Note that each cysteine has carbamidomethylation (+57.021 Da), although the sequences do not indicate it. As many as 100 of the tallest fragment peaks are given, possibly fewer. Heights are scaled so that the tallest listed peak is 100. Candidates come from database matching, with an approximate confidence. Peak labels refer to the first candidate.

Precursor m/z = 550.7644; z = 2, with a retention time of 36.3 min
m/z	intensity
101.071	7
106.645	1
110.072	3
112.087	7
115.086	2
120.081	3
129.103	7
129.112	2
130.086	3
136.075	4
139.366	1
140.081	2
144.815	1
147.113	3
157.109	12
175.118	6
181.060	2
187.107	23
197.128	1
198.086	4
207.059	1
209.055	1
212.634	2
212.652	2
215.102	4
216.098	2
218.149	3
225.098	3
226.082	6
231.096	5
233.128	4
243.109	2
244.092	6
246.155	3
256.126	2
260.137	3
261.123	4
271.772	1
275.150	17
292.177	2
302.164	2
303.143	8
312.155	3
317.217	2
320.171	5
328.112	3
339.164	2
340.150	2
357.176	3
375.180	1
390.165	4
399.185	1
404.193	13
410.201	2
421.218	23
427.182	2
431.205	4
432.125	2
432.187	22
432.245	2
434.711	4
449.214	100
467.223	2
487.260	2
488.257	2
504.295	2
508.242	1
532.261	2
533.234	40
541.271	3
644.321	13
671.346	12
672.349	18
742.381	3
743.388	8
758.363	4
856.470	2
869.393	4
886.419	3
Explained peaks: 101.07: immonium Q, 129.10: y1-H2O, 130.09: y1-NH3, 147.11: y1, 187.11: a2, 215.10: b2, 218.15: y2, 317.22: y3, 432.25: y4, 434.71: y8-H2O^2, 644.32: y6, 758.36: y7, 869.39: y8-NH3, 886.42: y8
Interpretation: DVQNPDDVAK (strong, 90%)
Modifications: none | Chemical formula: C45H73N13O19 | Mass error: -0.3 ppm | Share of listed intensity explained: 16% | Bonds covered: 7 of 9 | Protein: Platelet glycoprotein 4 (Cd36, Q08857) | Protein positions: 69-78 | Taxon: Mus musculus

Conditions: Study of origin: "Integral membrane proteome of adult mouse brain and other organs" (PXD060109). The analysed material came from Mus musculus. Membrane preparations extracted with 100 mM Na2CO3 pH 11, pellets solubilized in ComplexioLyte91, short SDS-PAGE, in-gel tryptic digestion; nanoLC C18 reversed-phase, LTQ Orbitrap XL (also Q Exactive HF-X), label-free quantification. Sample details: genotype: wild type; material: spleen; extract: integral membrane fraction (carbonate-extracted); time: adult. Digested with trypsin.